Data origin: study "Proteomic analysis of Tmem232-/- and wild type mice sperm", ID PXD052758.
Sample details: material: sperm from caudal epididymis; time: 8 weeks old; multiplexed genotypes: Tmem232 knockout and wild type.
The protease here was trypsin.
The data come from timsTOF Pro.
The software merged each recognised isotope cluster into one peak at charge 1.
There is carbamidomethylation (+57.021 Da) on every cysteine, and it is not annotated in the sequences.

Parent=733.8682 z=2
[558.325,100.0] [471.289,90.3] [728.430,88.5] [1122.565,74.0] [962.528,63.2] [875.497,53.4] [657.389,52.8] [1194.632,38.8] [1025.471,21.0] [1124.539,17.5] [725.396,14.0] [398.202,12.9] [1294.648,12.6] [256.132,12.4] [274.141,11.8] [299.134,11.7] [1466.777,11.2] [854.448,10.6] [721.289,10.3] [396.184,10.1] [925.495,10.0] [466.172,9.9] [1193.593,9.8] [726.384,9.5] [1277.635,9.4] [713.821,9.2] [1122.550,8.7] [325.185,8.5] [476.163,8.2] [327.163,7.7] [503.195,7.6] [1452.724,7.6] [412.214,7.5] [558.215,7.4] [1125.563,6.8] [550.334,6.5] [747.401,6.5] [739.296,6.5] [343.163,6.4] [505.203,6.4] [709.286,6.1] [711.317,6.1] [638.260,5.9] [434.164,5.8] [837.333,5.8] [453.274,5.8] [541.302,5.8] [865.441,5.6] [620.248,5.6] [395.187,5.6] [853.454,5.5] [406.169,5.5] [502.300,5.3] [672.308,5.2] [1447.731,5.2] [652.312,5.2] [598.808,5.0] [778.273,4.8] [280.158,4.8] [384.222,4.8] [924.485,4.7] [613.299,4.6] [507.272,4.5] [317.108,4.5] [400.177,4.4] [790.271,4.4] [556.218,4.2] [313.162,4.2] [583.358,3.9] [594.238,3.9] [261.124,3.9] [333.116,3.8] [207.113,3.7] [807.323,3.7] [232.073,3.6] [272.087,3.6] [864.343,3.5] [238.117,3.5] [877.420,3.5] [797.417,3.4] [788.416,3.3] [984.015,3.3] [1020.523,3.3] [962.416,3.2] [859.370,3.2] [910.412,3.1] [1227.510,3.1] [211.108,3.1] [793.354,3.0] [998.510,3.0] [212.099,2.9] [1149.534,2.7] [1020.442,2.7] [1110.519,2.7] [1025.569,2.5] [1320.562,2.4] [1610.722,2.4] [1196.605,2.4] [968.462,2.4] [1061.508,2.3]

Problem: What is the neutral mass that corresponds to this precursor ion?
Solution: The calculation (m/z − 1.00728) × 2 returns 1465.722 Da.

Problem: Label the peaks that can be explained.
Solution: 558.325 y5, 471.289 y4, 728.430 y7, 1122.565 y10, 962.528 y9, 875.497 y8, 657.389 y6, 398.202 VSPN internal, 1294.648 y12, 256.132 b3-H2O, 274.141 b3, 299.134 SPN internal, 721.289 b7-H2O, 466.172 ACSF internal, 1193.593 y11, 1277.635 y12-NH3, 325.185 PNL internal, 327.163 b4-H2O, 739.296 b7, 505.203 b5, 541.302 y5-NH3, 232.073 AC internal

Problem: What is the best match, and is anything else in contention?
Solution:
- ATTACSFAVSPNLK (confidence 99%)